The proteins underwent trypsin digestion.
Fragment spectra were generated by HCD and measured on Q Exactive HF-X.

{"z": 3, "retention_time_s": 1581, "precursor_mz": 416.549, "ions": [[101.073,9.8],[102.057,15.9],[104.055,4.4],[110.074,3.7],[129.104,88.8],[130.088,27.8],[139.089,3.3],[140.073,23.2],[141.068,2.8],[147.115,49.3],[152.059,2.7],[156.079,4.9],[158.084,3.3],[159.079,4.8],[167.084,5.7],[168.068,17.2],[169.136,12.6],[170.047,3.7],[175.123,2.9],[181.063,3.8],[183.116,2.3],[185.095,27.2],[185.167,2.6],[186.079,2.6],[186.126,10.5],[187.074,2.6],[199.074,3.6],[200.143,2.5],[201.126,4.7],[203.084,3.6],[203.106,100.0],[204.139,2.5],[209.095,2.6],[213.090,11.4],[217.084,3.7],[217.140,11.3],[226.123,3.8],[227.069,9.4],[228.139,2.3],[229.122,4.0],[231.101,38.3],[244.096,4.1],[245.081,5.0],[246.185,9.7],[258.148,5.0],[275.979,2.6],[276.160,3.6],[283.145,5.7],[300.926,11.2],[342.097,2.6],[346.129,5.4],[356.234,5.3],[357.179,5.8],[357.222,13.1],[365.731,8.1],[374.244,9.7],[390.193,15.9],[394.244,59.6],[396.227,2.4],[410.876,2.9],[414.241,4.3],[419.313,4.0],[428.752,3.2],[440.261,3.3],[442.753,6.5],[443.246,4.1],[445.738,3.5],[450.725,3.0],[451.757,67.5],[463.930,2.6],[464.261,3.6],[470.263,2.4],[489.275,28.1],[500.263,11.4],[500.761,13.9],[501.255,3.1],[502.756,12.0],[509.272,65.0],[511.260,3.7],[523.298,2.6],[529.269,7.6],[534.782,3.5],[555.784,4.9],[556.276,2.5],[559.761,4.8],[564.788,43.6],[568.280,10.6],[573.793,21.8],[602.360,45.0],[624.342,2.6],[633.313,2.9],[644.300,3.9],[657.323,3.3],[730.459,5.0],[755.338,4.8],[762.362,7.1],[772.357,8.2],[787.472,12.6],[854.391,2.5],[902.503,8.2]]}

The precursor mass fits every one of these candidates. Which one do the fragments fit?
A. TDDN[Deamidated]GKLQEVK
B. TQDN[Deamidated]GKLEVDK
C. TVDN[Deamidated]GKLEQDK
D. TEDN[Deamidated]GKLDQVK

Option: D; peptide: TEDN[Deamidated]GKLDQVK. Match counts for b and y ions: 4 for A, 2 for B, 4 for C and 15 for D.

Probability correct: 0.99
Assigned peaks:
101.073: imm. Q
102.057: imm. E
129.104: y1-H2O
130.088: y1-NH3
147.115: y1
186.126: int. GK
200.143: int. QV-CO
201.126: int. LD-CO
203.106: a2
213.090: b2-H2O
217.084: int. ED-CO
227.069: int. ED-H2O
228.139: int. QV
229.122: int. LD
231.101: b2
244.096: int. DQ
245.081: int. ED
246.185: y2
346.129: b3
356.234: y3-H2O
357.179: int. LDQ
357.222: y3-NH3
365.731: y6^2
374.244: y3
394.244: y7^2
410.876: precursor-NH3^3
414.241: int. N[Deamidated]GKL
442.753: y8-H2O^2
443.246: y8-NH3^2
451.757: y8^2
489.275: y4
500.263: y9-H2O^2
500.761: y9-NH3^2
509.272: y9^2
564.788: y10-H2O^2
573.793: y10^2
602.360: y5
730.459: y6
787.472: y7
902.503: y8